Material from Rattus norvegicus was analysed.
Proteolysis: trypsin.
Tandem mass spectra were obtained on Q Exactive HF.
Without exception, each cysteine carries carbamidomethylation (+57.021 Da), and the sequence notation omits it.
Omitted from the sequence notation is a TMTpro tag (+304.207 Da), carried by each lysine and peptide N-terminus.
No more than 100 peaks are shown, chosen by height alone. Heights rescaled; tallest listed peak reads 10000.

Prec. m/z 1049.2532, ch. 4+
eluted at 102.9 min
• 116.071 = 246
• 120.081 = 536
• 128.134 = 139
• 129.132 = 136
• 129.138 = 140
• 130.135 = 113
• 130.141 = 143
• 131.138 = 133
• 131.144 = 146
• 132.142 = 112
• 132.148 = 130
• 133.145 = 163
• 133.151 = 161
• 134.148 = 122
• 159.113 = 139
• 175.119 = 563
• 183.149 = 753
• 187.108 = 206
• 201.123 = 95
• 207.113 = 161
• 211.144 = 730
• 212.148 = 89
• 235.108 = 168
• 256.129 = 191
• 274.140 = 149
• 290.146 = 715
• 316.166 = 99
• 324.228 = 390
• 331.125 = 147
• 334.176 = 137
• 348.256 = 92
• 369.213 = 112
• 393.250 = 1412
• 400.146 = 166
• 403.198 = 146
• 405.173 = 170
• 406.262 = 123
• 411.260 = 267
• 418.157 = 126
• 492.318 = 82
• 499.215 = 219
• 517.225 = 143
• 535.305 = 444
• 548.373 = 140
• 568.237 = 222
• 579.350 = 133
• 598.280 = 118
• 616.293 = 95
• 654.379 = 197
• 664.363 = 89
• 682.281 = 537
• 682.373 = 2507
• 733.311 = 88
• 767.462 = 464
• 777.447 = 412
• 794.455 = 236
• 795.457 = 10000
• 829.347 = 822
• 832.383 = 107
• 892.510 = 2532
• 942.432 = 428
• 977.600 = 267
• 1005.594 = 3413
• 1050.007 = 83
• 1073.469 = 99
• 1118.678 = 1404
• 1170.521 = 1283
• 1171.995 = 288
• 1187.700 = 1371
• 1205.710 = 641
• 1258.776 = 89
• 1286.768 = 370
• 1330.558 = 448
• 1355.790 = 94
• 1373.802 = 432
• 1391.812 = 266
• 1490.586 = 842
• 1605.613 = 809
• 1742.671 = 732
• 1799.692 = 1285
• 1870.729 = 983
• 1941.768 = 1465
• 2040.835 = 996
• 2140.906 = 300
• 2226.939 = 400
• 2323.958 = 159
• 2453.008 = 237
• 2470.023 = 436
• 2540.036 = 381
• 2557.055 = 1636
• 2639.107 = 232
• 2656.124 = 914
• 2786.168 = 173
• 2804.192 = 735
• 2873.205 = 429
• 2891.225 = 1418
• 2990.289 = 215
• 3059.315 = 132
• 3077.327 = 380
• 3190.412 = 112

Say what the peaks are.
175.119 = y1 +R, 290.146 = y2 +D, 405.173 = y3 +D, 568.237 = y4 +Y, 682.281 = y5 +N, 829.347 = y6 +F, 942.432 = y7 +L, 1073.469 = y8 +M, 1170.521 = y9 +P, 1330.558 = y10 +C, 1490.586 = y11 +C, 1605.613 = y12 +D, 1742.671 = y13 +H, 1799.692 = y14 +G, 1870.729 = y15 +A, 1941.768 = y16 +A, 2040.835 = y17 +V, 2226.939 = y19 +SV, 2470.023 = y21 +EN, 2557.055 = y22 +S, 2656.124 = y23 +V, 406.262 = b1 +T, 535.305 = b2 +E, 682.373 = b3 +F, 795.457 = b4 +L, 892.510 = b5 +P, 1005.594 = b6 +L, 1118.678 = b7 +L, 1205.710 = b8 +S, 1391.812 = b10 +VS, 2323.958 = y20-NH3, 2453.008 = y21-NH3, 2540.036 = y22-NH3, 2639.107 = y23-NH3, 2786.168 = y24-NH3, 2873.205 = y25-NH3, 3059.315 = y27-NH3, 664.363 = b3-H2O, 777.447 = b4-H2O, 1187.700 = b8-H2O, 1286.768 = b9-H2O, 1373.802 = b10-H2O, 654.379 = a3, 767.462 = a4, 977.600 = a6, 159.113 = int(SV-CO), 183.149 = int(LP-CO), 187.108 = int(SV), 201.123 = int(LS), 207.113 = int(SF-CO), 211.144 = int(LP), 235.108 = int(SF), 256.129 = int(SVS-H2O), 274.140 = int(SVS), 316.166 = int(VSF-H2O), 324.228 = int(LPL), 331.125 = int(SEN), 334.176 = int(VSF), 411.260 = int(PLLS), 418.157 = int(SENS), 120.081 = F immonium, 128.134 = tag reporter, 129.132 = tag reporter, 129.138 = tag reporter, 130.135 = tag reporter, 130.141 = tag reporter, 131.138 = tag reporter, 131.144 = tag reporter, 132.142 = tag reporter, 132.148 = tag reporter, 133.145 = tag reporter, 133.151 = tag reporter, 134.148 = tag reporter, 212.148 = int(LP) M+1

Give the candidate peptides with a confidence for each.
TEFLPLLSVSFVSENSVVAAGHDCCPMLFNYDDR (confidence 99%)

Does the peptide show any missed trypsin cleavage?
Zero.

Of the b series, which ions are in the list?
b1, b2, b3, b4, b5, b6, b7, b8 and b10.